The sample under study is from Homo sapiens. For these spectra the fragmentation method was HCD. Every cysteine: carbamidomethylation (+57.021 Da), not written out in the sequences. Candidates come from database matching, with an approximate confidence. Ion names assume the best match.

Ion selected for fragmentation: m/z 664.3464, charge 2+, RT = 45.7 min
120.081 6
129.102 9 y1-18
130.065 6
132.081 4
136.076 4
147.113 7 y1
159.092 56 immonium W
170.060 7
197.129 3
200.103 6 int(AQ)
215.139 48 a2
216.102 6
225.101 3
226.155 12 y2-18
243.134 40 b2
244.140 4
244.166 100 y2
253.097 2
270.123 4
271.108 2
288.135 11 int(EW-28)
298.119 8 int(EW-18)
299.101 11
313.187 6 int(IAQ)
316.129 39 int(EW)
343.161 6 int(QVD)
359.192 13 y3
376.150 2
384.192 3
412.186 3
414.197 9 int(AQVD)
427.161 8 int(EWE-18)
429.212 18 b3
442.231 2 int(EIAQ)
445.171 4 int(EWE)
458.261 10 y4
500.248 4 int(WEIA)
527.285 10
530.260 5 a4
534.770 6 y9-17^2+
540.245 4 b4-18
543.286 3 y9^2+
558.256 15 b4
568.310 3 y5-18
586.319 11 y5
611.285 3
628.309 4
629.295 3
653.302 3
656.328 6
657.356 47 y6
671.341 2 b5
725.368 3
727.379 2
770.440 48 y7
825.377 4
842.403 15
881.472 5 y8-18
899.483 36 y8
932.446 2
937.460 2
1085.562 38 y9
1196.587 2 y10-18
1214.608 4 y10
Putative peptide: LEWEIAQVDPK (high)
PTMs: none; Formula: C61H94N14O19; Monoisotopic mass: 1326.6820 Da; Precursor mass error: -2.8 ppm; Matched intensity: 83%; Bonds covered: 10 of 10; Protein: Protein canopy homolog 2 (CNPY2, Q9Y2B0); Location: 38-48; Precursor neutral mass: 1326.678 Da; Residues the ladder does not order: none